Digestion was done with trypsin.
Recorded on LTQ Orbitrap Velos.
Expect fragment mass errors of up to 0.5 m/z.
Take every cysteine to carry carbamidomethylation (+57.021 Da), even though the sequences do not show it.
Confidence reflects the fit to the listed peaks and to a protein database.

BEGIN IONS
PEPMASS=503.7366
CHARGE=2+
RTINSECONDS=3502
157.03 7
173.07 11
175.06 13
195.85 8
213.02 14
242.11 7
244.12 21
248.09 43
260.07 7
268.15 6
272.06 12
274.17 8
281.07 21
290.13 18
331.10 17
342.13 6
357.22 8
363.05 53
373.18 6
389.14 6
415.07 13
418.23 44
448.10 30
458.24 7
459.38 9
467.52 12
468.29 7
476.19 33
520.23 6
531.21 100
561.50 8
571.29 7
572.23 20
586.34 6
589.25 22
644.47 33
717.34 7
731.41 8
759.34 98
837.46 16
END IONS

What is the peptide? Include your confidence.
SCDILQDR [0.99]

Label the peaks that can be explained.
y1: 175.06
y2: 290.13
y3: 418.23
y4: 531.21
y5: 644.47
y6: 759.34
b2: 248.09
b3: 363.05
b4: 476.19
b5: 589.25
b6: 717.34
y1-H2O: 157.03
y2-H2O: 272.06
b4-H2O: 458.24
b5-H2O: 571.29

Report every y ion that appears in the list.
y1, y2, y3, y4, y5 and y6.

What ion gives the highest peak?
mz=531.21; ion=y4; description=the last 4 residues (LQDR), charge 1+

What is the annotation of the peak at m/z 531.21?
The peak at m/z 531.21 is y4: the last 4 residues (LQDR), charge 1+.

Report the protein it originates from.
RNA helicase (LDBPK_070130, E9B909), residues 393 to 400 (other genes whose proteins hold it: 2).